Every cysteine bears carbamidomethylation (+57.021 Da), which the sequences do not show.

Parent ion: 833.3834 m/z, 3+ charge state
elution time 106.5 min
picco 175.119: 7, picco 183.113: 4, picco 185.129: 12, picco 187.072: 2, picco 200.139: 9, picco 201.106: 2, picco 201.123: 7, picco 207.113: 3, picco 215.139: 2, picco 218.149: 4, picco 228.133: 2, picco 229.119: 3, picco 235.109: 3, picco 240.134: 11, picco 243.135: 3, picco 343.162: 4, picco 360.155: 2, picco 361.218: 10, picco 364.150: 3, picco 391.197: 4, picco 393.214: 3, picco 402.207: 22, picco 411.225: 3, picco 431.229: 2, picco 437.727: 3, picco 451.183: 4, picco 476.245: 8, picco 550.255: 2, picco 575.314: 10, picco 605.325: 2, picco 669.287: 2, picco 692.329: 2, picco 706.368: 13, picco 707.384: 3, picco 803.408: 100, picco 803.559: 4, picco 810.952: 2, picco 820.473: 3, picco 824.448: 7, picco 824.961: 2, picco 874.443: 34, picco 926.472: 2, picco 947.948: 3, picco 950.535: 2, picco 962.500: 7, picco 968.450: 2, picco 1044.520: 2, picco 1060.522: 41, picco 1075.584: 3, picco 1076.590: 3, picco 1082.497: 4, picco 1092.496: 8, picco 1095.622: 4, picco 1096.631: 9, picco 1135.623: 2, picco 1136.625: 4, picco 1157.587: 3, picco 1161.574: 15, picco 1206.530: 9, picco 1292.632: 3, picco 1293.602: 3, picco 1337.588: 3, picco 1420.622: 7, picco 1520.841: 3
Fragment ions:
| m/z | ion |
|---|---|
| 175.119 | y1+ +R |
| 361.218 | y3+ +VS |
| 476.245 | y4+ +D |
| 575.314 | y5+ +V |
| 706.368 | y6+ +M |
| 803.408 | y7+ +P |
| 402.207 | y7++ |
| 874.443 | y8+ +A |
| 437.727 | y8++ |
| 1060.522 | y9+ +W |
| 1161.574 | y10+ +T |
| 1292.632 | y11+ +M |
| 550.255 | b5+ |
| 692.329 | b7+ +AA |
| 1092.496 | b11+ |
| 1206.530 | b12+ +N |
| 1337.588 | b13+ +M |
| 240.134 | b3-H2O+ |
| 1420.622 | b14-H2O+ |
| 187.072 | internal AD |
| 200.139 | internal LN-CO |
| 207.113 | internal AY-CO |
| 228.133 | internal LN |
| 235.109 | internal AY |
| 364.150 | internal AYE |
| 451.183 | internal SAYE |
Proposed peptide: VSAYEAADDGLNMTWAPMVDVSR, very strong
PTMs: none
Precursor error: +1.2 ppm
Bonds covered: 13 of 22
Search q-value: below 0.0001
Source protein: Periplasmic beta-glucosidase (bglX, P33363)
Location: 141-163
Taxon: Escherichia coli
Measured neutral mass: 2497.128 Da

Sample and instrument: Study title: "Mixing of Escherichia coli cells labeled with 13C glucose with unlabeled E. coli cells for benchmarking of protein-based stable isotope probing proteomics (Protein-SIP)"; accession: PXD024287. The biological source of the sample is Escherichia coli. The sample: strain: K-12; material: cell pellet; medium: M9 minimal medium with glucose. Peptides were generated by digestion with trypsin. Tandem mass spectra were obtained on Q Exactive Plus by means of HCD fragmentation.